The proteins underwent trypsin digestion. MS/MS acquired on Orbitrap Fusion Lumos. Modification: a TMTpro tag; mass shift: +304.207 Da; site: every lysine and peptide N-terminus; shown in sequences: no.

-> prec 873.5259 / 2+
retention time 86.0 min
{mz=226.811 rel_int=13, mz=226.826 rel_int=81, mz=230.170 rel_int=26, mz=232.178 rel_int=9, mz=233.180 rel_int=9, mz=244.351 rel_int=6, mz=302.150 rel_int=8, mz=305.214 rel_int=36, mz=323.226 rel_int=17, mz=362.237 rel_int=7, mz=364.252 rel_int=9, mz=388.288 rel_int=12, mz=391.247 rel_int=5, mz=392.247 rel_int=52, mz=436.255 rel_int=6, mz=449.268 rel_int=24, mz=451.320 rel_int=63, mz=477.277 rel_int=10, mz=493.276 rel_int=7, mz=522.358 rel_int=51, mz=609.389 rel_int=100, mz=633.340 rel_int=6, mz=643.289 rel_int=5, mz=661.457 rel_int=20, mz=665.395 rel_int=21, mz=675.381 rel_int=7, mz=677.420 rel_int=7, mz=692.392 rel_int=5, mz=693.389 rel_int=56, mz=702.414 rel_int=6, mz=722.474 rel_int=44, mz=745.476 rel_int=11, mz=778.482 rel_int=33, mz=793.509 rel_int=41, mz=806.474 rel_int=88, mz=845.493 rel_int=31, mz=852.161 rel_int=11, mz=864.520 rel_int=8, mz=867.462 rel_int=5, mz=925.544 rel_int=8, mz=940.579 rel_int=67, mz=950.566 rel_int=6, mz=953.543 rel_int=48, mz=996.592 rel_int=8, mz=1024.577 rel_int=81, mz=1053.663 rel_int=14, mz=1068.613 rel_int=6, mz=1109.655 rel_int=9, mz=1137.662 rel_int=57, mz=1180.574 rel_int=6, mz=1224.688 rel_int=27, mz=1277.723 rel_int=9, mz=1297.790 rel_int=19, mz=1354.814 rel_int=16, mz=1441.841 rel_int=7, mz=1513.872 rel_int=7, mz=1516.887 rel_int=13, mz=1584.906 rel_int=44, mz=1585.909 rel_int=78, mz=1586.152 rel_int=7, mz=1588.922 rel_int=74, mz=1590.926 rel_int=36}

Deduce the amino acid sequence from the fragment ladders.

The 2+ precursor at m/z 873.5259 corresponds to a neutral mass of 1745.037 Da.

y series (read from the C-terminus; start 19.018, water plus a proton):
y1 451.320: +432.302 = K(+304.21)
y2 522.358: +71.038 = A
y3 609.389: +87.031 = S
y4 722.474: +113.085 = L/I
y5 793.509: +71.035 = A
y6 940.579: +147.070 = F
y7 1053.663: +113.084 = L/I
y9 1297.790: +244.127 = a gap consistent with F + P, or L/I + M
y10 1354.814: +57.024 = G
Whole peptide (MH+) minus the last y ion: 391.23 = S with the terminal +304.21

b ladder, starting at 1.007 for a proton, read from the N-terminus:
b1 392.247: +391.240 = S with the terminal +304.21
b2 449.268: +57.021 = G
b4 693.389: +244.121 = a gap consistent with F + P, or L/I + M
b5 806.474: +113.085 = L/I
b6 953.543: +147.069 = F
b7 1024.577: +71.034 = A
b8 1137.662: +113.085 = L/I
b9 1224.688: +87.026 = S
The whole peptide (MH+ - H2O) lies 503.35 above the last b ion, matching a gap consistent with A + K(+304.21)

From these steps alone: SG<gap 244.121>LFALSAK. Each L may be isoleucine.

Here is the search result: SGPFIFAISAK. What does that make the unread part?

244.121: PF, 244.121 by calculation
The whole peptide comes to 1745.037 Da, against 1745.037 measured.

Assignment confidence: 0.99
Peak annotations:
mz,ion
451.32,y(1)
522.36,y(2)
609.39,y(3)
722.47,y(4)
793.51,y(5)
940.58,y(6)
1053.66,y(7)
1297.79,y(9)
1354.81,y(10)
392.25,b(1)
449.27,b(2)
693.39,b(4)
806.47,b(5)
953.54,b(6)
1024.58,b(7)
1137.66,b(8)
1224.69,b(9)
675.38,b(4)-H2O
1277.72,b(10)-H2O
364.25,a(1)
665.40,a(4)
778.48,a(5)
925.54,a(6)
864.52,prec-H2O++
302.15,GPF internal
305.21,cleaved tag